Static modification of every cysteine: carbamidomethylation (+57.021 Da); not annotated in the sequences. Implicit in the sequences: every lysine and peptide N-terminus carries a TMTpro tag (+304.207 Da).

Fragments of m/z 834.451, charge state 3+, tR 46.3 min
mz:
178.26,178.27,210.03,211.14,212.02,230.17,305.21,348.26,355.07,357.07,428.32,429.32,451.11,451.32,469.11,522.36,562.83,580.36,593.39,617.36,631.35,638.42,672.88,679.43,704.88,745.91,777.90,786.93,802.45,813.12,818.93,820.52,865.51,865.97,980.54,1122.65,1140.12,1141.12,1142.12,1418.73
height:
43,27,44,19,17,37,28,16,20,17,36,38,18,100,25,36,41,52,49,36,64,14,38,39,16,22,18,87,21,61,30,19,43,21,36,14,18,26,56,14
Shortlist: {"KEEEHM(+15.99)IDWVEK": "90%"}
Modified residues: oxidation on M6
Elemental formula: C93[13C]21H180N20[15N]6O33S
Calculated monoisotopic mass: 2500.3453 Da
Bond coverage: 8 of 11
Species: Mus musculus
Observed mass: 2500.331 Da
Interpreted peaks: 305.21 tag ion | 451.32 y1 | 562.83 b4++ | 580.36 y2 | 631.35 b5++ | 679.43 y3 | 704.88 b6++ | 813.12 parent-CH4SO+++ | 818.93 b8++ | 865.51 y4 | 980.54 y5

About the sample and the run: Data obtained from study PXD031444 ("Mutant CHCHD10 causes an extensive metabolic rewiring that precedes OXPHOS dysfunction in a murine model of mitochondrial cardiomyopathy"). Taxonomy: Mus musculus. Sample conditions: material: heart. Proteins were digested with trypsin. The instrument was Orbitrap Fusion Lumos, and the fragmentation method was HCD.